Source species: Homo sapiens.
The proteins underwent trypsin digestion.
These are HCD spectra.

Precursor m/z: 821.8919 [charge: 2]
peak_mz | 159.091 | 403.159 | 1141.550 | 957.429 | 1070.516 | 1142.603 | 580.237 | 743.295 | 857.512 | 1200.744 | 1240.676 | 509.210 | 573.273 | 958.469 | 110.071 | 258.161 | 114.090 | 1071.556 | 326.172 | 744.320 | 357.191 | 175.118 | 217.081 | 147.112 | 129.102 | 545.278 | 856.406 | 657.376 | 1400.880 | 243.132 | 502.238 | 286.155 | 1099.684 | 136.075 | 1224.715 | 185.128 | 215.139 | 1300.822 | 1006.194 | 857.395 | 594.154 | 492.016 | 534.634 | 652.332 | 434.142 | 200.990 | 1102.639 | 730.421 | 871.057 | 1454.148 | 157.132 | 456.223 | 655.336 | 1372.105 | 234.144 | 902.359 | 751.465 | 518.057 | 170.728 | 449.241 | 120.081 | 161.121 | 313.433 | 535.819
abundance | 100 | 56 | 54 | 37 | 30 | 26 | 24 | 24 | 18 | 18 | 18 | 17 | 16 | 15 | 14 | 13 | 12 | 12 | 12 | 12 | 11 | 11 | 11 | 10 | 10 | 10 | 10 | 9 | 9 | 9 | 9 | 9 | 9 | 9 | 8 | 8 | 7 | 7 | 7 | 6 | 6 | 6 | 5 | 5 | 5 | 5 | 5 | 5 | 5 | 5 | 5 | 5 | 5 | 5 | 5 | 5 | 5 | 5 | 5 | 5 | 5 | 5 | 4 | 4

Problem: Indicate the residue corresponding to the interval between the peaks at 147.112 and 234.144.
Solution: Here the gap is 87.032, a match for serine (S) with its residue mass of 87.032.

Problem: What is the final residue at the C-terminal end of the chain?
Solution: Lysine [K].

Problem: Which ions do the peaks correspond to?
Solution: 147.11 y1 +K, 234.14 y2 +S, 580.24 y5 +AC(cam)D, 743.30 y6 +Y, 957.43 y8 +TL, 1070.52 y9 +I, 1141.55 y10 +A, 217.08 b2 +TD, 403.16 b3 +W, 129.10 y1-H2O, 157.13 internal AI-CO, 185.13 internal AI, 215.14 internal IT, 258.16 internal WV-CO, 286.16 internal WV, 357.19 internal WVA, 449.24 internal TLYA, 136.08 Imm-Y, 159.09 Imm-W

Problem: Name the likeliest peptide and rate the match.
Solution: TDWVAITLYAC(cam)DSK
Reliability: secure

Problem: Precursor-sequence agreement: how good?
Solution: Theory gives m/z 821.8927; the error is then -1.0 ppm.